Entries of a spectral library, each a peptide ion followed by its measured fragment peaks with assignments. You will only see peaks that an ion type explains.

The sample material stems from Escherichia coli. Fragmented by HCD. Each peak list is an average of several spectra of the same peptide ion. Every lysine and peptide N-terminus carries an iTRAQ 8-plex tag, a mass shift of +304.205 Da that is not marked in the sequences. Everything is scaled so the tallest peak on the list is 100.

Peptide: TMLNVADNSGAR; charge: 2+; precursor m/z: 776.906
158.093	16	y1-NH3
175.120	64	y1
305.211	30	cleaved tag
406.258	34	b1
504.254	100	y5
537.301	27	b2
650.387	17	b3
690.316	29	y7
764.429	21	b4
767.905	24	precursor-H2O++
768.404	29	precursor-NH3++
903.432	34	y9
1016.519	29	y10
1049.564	14	b7
1147.560	39	y11
Confidence: 0.99

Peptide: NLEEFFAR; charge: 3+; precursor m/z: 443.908
102.056	53	imm E
158.093	14	y1-NH3
175.120	39	y1
229.131	13	y2-NH3
246.158	17	y2
305.211	5	cleaved tag
376.198	9	y3-NH3
391.262	10	a1
393.228	23	y3
419.256	100	b1
504.347	15	a2
532.341	21	b2
540.295	26	y4
651.330	5	y5-H2O
661.389	4	b3
669.344	30	y5
780.377	5	y6-H2O
798.382	5	y6
Confidence: 0.99

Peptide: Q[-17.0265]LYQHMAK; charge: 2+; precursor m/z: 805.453
110.072	100	imm H
305.211	32	cleaved tag
451.318	66	y1
479.259	53	b5++
522.355	47	y2
544.779	19	b6++
580.299	18	b7++
653.403	27	y3
692.393	31	b3
790.455	17	y4
792.458	50	a4
820.453	75	b4
929.517	56	a5
957.511	78	b5
1060.558	24	a6
1088.555	43	b6
1159.591	35	b7
Confidence: 0.99